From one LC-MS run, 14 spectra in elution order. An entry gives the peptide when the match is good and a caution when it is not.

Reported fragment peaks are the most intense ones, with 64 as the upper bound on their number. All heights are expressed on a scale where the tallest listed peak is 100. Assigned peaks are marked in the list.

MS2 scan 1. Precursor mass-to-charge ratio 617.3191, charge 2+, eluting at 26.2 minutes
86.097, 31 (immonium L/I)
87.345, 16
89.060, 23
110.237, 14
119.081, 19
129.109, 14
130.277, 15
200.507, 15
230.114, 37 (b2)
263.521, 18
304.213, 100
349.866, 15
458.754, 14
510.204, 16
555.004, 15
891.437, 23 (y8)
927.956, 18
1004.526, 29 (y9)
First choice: TQLEIQSTEGK
Assignment confidence: 60%
Close rivals: none

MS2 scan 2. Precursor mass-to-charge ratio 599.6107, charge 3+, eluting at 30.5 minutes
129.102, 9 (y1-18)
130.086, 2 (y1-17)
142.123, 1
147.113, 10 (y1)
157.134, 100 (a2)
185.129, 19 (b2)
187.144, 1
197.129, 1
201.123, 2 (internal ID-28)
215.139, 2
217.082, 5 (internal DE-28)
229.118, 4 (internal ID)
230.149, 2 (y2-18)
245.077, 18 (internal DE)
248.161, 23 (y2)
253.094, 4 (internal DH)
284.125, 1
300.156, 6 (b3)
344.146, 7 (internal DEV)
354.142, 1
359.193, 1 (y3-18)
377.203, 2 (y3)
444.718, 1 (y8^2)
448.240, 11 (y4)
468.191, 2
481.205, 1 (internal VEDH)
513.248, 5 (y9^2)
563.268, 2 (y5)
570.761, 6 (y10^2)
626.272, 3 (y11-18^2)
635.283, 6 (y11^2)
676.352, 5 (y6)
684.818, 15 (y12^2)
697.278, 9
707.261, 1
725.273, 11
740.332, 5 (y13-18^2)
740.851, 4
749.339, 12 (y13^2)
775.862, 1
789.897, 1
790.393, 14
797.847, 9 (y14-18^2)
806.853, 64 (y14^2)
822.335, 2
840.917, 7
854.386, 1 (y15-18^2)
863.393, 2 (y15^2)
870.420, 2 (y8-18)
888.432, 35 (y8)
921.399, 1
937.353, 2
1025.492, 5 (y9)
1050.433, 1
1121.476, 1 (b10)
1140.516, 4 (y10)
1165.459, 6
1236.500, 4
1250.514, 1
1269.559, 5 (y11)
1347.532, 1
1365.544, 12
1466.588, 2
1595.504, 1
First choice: AIDEVEDHPDLDAETK
Assignment confidence: 99%
Close rivals: none
Calculated monoisotopic mass: 1795.8112 Da | Explained intensity: 82% | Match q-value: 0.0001 | Protein match: Sll0513 protein (sll0513, Q55474)

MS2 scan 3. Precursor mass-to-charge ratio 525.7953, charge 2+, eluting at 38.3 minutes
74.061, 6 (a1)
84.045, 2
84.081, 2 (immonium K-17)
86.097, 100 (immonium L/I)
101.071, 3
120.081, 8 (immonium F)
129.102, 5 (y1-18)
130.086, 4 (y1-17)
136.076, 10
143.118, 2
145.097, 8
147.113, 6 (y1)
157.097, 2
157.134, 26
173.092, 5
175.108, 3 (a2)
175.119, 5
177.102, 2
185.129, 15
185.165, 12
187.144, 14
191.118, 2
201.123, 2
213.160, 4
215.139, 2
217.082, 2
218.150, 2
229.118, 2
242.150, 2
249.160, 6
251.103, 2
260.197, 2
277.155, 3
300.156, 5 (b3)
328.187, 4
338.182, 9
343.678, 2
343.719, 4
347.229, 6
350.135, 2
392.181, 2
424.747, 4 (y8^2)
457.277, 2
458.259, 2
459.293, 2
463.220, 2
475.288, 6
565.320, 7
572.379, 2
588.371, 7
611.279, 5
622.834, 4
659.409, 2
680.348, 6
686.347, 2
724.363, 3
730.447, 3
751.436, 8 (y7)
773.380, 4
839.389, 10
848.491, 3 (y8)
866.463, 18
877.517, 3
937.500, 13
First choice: TTPSIVGFTK
Assignment confidence: 90%
Close rivals: none
Calculated monoisotopic mass: 1049.5757 Da | Explained intensity: 36% | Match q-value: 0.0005 | Protein match: Chaperone protein dnaK1 (dnaK1, Q55154)
Likely co-fragmented peptide: VLDLSADYR, charge 2, m/z 526.27; its peaks: y1 175.119, b2 213.160, b3 328.187, y2 338.182, y5 611.279, y6 724.363, y7 839.389

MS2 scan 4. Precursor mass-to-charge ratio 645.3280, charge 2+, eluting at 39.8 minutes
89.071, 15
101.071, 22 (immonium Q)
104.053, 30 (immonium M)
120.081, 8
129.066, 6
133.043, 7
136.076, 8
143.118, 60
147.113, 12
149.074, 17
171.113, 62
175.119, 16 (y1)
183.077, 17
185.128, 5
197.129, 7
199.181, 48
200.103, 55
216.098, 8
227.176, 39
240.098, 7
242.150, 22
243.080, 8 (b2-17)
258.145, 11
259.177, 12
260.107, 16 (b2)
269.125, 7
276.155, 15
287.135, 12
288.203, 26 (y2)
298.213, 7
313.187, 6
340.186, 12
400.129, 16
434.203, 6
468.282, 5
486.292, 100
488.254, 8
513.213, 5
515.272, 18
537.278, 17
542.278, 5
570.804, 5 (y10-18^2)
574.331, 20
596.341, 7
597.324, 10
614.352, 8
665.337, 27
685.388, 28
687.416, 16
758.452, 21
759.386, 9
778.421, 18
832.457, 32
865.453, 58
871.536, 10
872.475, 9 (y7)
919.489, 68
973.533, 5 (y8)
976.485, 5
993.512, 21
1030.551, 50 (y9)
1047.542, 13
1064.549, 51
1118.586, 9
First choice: MQGTLNEIDLR
Assignment confidence: 90%
Close rivals: none
Calculated monoisotopic mass: 1288.6445 Da | Explained intensity: 15% | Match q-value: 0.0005 | Protein match: PatA subfamily (slr1041, P73005)
Likely co-fragmented peptide: GLAQSFAQPLEK, charge 2, m/z 644.85; its peaks: y1 147.113, b2 171.113, b3 242.150, y2 276.155, y4 486.292, y5 614.352, y6 685.388, y7 832.457, y8 919.489, y9 1047.542, y10 1118.586

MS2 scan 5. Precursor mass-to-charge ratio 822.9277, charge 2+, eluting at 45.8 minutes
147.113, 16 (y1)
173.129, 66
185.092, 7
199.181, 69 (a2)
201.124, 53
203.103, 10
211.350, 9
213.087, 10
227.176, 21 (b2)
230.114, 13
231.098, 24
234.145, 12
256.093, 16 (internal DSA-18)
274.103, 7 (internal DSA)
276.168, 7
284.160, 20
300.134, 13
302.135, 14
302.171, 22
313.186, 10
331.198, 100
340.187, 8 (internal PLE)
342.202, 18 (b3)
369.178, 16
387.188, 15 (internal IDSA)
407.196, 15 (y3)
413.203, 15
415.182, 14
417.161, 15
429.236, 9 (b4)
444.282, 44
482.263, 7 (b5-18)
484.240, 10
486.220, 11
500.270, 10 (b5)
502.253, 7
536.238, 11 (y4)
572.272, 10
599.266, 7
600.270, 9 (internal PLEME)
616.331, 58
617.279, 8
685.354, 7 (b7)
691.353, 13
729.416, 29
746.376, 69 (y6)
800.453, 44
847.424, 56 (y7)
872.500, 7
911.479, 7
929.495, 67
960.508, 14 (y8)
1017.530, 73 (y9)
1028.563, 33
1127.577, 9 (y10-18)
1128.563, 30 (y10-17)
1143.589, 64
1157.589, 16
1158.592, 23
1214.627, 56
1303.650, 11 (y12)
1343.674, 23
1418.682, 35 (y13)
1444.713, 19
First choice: LIDSAQGITPLEMEK
Assignment confidence: 99%
Close rivals: none
Calculated monoisotopic mass: 1643.8440 Da | Explained intensity: 35% | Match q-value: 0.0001 | Protein match: Periplasmic binding protein component of an ABC type zinc uptake transporter (zntC, P73085)
Likely co-fragmented peptide: SLTQADVEAIGDLPSK, charge 2, m/z 822.43; its peaks: b2 201.124, y2 234.145, b3 302.171, y3 331.198, y4 444.282, y6 616.331, y7 729.416, y8 800.453, y9 929.495, y10 1028.563, y11 1143.589, y12 1214.627

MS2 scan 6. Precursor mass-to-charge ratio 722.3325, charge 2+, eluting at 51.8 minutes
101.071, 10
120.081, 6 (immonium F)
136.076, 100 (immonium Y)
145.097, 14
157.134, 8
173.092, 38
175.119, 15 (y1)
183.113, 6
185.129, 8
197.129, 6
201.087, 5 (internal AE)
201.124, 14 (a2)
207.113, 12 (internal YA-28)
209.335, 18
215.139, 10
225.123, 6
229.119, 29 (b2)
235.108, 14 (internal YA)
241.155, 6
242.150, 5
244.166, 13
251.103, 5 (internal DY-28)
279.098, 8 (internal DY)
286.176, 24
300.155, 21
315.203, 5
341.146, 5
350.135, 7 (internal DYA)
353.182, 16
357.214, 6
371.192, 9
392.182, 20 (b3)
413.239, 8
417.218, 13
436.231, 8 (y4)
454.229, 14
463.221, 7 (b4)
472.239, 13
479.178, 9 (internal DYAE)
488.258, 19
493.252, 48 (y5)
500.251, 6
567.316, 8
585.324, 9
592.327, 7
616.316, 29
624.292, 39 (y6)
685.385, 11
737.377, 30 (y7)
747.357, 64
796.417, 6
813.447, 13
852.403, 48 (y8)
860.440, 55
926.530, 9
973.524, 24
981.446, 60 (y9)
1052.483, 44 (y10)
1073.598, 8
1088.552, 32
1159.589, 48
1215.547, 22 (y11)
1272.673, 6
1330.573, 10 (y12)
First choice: LDYAEDLMGGGFR
Assignment confidence: 99%
Close rivals: none
Calculated monoisotopic mass: 1442.6500 Da | Explained intensity: 47% | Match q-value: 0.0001 | Protein match: Uncharacterized protein slr1565 (slr1565, P74596)
Likely co-fragmented peptide: TAIADLLMQANQR, charge 2, m/z 722.88; its peaks: b2 173.092, b3 286.176, b4 357.214, y3 417.218, b5 472.239, y4 488.258, b6 585.324, y5 616.316, y6 747.357, y7 860.440, y8 973.524, y9 1088.552, y10 1159.589, y11 1272.673

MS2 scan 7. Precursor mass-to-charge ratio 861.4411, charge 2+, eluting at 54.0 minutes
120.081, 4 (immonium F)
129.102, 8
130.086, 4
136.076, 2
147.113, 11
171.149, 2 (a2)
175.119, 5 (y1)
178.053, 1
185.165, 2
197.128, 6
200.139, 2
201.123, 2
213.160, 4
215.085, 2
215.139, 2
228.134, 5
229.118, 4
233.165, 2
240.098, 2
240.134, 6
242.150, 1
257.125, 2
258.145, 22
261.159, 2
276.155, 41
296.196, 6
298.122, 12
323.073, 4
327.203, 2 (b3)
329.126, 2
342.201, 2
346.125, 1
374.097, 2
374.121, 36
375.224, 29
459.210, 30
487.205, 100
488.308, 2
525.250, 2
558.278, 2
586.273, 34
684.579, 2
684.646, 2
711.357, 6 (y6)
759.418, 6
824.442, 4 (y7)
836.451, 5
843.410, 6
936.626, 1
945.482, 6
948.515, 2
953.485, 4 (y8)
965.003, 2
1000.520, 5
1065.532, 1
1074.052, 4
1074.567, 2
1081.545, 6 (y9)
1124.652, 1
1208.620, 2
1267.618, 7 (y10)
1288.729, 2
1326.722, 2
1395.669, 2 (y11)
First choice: VVQQWQEIGFNAFR
Assignment confidence: 90%
Close rivals: none
Calculated monoisotopic mass: 1720.8685 Da | Explained intensity: 9% | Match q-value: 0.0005 | Protein match: Slr0306 protein (slr0306, Q55910)

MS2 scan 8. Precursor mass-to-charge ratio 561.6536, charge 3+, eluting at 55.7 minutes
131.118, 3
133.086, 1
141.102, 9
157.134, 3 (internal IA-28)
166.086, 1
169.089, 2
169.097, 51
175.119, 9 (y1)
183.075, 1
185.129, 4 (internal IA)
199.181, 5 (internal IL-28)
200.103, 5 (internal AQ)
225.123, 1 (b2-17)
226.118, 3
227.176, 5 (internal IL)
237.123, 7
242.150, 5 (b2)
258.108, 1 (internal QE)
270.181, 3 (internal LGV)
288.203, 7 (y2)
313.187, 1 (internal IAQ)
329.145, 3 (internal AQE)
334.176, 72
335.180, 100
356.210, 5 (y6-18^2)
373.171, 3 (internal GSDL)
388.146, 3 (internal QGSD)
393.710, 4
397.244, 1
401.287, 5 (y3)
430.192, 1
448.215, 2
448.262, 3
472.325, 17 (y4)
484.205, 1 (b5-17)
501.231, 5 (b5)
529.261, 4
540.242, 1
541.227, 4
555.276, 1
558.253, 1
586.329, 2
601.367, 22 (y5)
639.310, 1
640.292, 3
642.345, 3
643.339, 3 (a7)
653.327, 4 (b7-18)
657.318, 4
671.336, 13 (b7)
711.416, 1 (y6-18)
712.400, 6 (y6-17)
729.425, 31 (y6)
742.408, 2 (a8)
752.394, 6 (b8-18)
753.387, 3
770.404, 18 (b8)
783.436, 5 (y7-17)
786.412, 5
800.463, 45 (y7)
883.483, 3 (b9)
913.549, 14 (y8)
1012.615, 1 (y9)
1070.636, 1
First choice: IQGSDLGVIAQEAILR
Assignment confidence: 85%
Close rivals: IQGSDGLVIAQEAILR 10%
Calculated monoisotopic mass: 1681.9363 Da | Explained intensity: 47% | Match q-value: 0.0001 | Protein match: Ferredoxin-dependent glutamate synthase 1 (gltB, P55037)

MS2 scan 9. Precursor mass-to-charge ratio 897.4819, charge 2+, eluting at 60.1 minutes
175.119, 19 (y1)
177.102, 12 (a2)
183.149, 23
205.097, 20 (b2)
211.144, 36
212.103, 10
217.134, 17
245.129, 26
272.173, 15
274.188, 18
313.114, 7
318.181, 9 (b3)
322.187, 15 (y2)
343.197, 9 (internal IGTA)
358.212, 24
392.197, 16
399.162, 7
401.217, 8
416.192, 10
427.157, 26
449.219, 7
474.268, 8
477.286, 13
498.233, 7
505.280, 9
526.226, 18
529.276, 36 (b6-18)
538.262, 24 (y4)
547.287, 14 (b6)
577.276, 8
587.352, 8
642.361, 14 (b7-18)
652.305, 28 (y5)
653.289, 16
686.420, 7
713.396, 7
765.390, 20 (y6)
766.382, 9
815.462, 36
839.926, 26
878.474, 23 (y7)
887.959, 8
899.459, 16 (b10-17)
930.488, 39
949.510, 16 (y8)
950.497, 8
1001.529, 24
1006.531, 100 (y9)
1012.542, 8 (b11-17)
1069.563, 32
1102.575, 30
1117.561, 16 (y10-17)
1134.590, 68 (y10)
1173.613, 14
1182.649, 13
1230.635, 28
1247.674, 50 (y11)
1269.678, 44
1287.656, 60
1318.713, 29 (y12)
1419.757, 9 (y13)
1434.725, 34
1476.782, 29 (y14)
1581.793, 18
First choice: GFIGTALQGALINSEFR
Assignment confidence: 99%
Close rivals: none
Calculated monoisotopic mass: 1792.9472 Da | Explained intensity: 43% | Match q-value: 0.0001 | Protein match: Slr1617 protein (slr1617, P72895)
Likely co-fragmented peptide: LPFFGGATANEVLAEVR, charge 2, m/z 895.97; its peaks: b2 211.144, y2 274.188, b3 358.212, y4 474.268, b4 505.280, y5 587.352, y6 686.420, y7 815.462

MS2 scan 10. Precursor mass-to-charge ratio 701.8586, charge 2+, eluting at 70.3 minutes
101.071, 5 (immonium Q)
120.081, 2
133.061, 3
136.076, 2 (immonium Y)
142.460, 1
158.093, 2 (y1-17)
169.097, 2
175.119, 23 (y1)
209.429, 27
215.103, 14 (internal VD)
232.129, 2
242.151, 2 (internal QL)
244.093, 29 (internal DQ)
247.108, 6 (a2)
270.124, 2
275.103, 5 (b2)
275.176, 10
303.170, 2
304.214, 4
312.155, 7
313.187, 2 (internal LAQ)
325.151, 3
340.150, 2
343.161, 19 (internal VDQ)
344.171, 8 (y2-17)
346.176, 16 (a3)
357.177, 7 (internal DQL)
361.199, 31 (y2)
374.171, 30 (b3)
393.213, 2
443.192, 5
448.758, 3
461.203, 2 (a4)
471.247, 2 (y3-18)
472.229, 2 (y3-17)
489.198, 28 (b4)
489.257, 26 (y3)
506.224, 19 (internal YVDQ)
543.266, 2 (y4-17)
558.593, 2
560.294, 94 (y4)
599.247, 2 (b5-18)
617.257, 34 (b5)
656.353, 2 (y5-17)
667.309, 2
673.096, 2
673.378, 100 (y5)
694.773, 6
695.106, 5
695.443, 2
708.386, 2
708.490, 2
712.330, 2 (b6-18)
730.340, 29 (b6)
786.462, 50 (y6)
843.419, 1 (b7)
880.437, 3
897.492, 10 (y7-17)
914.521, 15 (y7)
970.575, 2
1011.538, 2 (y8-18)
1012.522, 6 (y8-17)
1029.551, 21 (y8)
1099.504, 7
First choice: (pyro)-QYVDQLLAQWR
Assignment confidence: 99%
Close rivals: none
Calculated monoisotopic mass: 1401.7041 Da | Explained intensity: 85% | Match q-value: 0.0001 | Protein match: Uncharacterized thylakoid-associated protein sll0982 (sll0982, P73152)

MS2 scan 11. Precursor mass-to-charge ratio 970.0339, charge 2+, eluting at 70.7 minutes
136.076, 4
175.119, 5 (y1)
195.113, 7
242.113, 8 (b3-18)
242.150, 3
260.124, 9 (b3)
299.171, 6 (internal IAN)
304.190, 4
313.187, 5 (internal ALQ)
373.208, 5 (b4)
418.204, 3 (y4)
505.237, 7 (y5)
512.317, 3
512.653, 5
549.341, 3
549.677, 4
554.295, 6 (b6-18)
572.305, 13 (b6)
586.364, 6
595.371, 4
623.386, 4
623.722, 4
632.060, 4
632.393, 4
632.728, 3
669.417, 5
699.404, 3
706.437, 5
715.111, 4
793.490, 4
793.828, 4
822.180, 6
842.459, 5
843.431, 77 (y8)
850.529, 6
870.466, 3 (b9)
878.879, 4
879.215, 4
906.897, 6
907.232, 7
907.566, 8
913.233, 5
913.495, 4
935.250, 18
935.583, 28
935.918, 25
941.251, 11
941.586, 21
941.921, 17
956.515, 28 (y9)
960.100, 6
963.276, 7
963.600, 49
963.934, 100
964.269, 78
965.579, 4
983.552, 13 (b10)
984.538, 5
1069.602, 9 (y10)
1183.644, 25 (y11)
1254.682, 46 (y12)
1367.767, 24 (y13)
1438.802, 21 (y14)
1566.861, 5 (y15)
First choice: TSALQAIANLLPQLSGGER
Assignment confidence: 99%
Close rivals: none
Calculated monoisotopic mass: 1938.0534 Da | Explained intensity: 38% | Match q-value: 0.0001 | Protein match: Sll7034 protein (sll7034, Q6ZEG4)

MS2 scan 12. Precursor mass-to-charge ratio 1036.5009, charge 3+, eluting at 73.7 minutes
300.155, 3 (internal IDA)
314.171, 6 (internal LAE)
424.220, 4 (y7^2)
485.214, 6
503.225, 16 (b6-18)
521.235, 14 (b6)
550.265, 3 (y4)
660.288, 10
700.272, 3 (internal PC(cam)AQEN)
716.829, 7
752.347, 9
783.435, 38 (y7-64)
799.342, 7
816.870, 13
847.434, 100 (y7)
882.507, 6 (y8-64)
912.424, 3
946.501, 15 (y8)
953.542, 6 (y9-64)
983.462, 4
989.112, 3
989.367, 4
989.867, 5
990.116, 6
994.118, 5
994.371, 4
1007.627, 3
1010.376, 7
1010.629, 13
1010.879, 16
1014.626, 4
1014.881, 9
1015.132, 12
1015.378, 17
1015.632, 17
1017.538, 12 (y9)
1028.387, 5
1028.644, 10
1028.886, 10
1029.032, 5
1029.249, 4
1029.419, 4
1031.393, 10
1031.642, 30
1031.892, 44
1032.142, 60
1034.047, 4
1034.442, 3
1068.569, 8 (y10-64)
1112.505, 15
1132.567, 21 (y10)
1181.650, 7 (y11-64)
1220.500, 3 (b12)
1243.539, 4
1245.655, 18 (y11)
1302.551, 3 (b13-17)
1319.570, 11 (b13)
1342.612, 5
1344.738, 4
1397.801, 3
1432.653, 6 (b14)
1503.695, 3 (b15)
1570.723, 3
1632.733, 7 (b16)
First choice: GTSFGAPC(cam)AQENVLAEMVIDAVPSIEM(ox)VR
Assignment confidence: 90%
Close rivals: none
Calculated monoisotopic mass: 3106.4773 Da | Explained intensity: 44% | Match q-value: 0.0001 | Protein match: Glutamate-1-semialdehyde 2,1-aminomutase (hemL, Q55665)

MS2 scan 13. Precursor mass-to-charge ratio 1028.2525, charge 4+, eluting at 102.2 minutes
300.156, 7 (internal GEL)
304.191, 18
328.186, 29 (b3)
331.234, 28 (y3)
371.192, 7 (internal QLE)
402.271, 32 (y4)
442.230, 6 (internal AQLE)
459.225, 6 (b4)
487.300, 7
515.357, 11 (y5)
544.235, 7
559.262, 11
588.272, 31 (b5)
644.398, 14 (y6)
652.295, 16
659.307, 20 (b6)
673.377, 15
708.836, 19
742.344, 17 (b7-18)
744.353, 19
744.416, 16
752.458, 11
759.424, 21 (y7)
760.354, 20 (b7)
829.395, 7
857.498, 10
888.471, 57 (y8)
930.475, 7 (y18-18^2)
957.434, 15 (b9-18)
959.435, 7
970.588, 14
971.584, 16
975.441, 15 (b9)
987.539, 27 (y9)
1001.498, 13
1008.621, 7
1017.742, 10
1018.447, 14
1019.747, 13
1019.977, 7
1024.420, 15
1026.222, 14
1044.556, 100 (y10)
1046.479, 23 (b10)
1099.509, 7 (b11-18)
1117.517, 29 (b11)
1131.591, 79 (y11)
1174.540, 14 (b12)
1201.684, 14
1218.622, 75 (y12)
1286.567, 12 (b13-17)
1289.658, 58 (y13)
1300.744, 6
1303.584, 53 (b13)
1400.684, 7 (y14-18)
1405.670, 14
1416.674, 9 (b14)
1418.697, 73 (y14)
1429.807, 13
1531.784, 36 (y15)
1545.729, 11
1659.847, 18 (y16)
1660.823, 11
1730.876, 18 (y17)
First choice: VLDMEATSQAAGELAGFGIENQFAQLEASSGVEDELAALK
Assignment confidence: 99%
Close rivals: none
Calculated monoisotopic mass: 4108.9787 Da | Explained intensity: 73% | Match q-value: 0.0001 | Protein match: Membrane-associated protein Vipp1 (vipp1, Q55707)

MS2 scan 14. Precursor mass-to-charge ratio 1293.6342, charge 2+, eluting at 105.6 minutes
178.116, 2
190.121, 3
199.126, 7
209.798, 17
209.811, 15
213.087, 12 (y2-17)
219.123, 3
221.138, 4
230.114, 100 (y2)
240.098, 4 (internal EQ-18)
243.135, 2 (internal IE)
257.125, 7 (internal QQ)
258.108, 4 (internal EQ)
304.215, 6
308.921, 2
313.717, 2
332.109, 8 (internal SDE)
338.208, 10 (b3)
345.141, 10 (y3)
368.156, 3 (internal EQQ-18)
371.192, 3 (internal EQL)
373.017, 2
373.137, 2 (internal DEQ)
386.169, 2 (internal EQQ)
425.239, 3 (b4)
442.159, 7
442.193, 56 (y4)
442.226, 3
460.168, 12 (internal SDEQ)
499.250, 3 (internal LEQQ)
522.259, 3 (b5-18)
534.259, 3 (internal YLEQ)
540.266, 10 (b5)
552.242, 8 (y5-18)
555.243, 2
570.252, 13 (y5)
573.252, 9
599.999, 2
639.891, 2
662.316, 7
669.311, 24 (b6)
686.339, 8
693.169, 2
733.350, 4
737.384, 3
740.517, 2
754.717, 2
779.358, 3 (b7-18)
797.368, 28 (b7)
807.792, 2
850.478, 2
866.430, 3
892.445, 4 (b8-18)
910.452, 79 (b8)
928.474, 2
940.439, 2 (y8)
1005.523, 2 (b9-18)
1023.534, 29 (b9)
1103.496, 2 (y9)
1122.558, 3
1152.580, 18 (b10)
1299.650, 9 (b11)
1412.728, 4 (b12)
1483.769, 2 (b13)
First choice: (pyro)-QLLSDEQLIEFLAYLEQQPDPN
Assignment confidence: 99%
Close rivals: none
Calculated monoisotopic mass: 2585.2537 Da | Explained intensity: 79% | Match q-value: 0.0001 | Protein match: Uncharacterized protein slr1353 (slr1353, P42350)

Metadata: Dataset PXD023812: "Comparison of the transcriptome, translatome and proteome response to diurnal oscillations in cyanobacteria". Source species: Synechocystis sp. PCC 6803 substr. GT-I. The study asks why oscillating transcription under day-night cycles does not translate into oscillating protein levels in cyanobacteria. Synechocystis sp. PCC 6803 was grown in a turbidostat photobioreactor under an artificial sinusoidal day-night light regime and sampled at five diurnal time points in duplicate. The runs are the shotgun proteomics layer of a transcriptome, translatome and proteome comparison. Recorded for this sample: strain: PCC 6803 substrain GT-I; material: cells; medium: BG-11; setting: turbidostat photobioreactor, artificial day-night light regime, 7% CO2. The digestion used trypsin. These are HCD spectra acquired on Q Exactive HF.